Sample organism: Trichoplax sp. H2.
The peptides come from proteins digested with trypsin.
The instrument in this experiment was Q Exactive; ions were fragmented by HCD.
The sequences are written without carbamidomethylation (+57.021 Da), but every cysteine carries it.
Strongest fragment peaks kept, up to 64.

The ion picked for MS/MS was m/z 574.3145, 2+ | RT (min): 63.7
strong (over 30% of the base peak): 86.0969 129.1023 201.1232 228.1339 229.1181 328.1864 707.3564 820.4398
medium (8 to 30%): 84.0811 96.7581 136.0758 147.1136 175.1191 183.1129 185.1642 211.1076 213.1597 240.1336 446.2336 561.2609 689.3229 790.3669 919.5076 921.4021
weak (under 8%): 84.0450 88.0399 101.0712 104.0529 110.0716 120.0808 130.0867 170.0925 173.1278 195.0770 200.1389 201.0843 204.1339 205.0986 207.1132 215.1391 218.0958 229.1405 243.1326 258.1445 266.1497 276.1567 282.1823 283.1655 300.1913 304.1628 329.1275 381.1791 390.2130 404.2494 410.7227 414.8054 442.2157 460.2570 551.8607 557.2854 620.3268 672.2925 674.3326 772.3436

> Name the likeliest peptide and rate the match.
DLVLSSEKEK
Match confidence: confident

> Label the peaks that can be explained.
84.0450 E-18 immonium; 84.0811 K-17 immonium; 86.0969 L/I immonium; 88.0399 a1; 129.1023 y1-18; 130.0867 y1-17; 147.1136 y1; 185.1642 int. LV-28; 201.1232 a2; 211.1076 b2-18; 213.1597 int. LV; 229.1181 b2; 258.1445 y2-18; 276.1567 y2; 300.1913 a3; 328.1864 b3; 404.2494 y3; 410.7227 y7^2; 460.2570 y8^2; 620.3268 y5; 707.3564 y6; 820.4398 y7; 919.5076 y8
Probably mixed in: LNMTQDAAER [z=2] - 175.1191 y1; 228.1339 b2; 304.1628 y2; 446.2336 y4; 561.2609 y5; 689.3229 y6; 790.3669 y7; 921.4021 y8